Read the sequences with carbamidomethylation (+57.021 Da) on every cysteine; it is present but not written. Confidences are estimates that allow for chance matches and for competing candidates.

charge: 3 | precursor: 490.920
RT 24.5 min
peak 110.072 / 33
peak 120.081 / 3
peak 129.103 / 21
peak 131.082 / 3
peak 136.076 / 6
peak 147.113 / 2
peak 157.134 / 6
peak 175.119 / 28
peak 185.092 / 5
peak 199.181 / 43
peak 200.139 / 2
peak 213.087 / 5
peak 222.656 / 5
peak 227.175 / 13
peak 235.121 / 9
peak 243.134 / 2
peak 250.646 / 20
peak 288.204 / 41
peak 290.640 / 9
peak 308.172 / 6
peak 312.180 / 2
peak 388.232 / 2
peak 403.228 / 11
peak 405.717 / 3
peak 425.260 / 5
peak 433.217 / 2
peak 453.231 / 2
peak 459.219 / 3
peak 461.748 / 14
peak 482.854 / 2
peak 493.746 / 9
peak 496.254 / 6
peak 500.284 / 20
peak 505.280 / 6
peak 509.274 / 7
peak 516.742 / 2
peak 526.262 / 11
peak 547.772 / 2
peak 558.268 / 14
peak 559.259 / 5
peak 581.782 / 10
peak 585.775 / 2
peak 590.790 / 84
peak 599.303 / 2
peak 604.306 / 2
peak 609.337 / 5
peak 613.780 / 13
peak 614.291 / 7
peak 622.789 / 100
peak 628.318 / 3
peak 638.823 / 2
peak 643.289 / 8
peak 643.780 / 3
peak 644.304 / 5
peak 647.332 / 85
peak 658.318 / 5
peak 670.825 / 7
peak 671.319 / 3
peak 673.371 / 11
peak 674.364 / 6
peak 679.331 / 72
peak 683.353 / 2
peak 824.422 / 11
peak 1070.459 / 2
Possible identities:
1. ILEEM[Oxidation]REEIHR - 99%
Modified residues: oxidation on M5
Matched intensity: 64%
Cleavages seen: 9 of 10
Observed mass: 1469.738 Da
Residues whose order the peaks leave open: M5-R6
Marked peaks: y1 = 175.119; y2 = 312.180; y3 = 425.260; y5 = 683.353; y7^2+ = 493.746; y8^2+ = 558.268; y9^2+ = 622.789; y10^2+ = 679.331; b2 = 227.175; b7^2+ = 459.219; y7-64^2+ = 461.748; y9-64^2+ = 590.790; y9-18^2+ = 613.780; y10-64^2+ = 647.332; y10-17^2+ = 670.825; b5-18 = 614.291; a2 = 199.181; LE internal = 243.134; Imm-H = 110.072

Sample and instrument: Sample from Homo sapiens. The protease here was trypsin. Peptides were fragmented with HCD.